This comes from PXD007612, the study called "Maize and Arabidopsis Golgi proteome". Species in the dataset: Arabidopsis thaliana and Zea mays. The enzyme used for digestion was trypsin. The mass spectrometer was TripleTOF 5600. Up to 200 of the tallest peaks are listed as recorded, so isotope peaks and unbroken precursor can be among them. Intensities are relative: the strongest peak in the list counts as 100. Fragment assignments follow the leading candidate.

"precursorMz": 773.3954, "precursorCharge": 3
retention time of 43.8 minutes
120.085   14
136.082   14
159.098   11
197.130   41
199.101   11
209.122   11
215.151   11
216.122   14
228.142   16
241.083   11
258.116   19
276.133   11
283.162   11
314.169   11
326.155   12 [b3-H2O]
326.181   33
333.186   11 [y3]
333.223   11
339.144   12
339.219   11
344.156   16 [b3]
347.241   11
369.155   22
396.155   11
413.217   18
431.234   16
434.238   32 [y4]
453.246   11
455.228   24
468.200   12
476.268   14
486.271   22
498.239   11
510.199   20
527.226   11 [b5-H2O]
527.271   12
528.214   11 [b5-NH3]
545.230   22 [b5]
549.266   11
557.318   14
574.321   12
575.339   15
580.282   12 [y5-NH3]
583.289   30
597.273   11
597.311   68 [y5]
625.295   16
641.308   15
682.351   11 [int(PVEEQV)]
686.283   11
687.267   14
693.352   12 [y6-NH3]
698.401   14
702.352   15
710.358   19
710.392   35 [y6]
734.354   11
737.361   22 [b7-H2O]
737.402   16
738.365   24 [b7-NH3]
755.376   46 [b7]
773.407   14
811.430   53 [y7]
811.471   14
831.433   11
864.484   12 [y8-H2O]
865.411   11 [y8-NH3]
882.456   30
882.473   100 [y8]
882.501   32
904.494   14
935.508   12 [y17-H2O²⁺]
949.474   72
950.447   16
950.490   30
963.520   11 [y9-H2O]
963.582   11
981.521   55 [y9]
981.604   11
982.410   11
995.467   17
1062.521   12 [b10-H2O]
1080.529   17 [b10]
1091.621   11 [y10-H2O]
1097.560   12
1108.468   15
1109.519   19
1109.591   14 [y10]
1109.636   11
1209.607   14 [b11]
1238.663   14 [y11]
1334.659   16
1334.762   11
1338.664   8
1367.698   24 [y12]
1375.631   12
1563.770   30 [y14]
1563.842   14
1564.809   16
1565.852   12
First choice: QSQSNPLPVEEQVATIYTGTR (99%)
Mods: none
Matched intensity: 39%
Cleavages seen: 13 of 20
Order taken from the database: Q1-Q3, S4-N5, P6-L7, P8-V9, G19-R21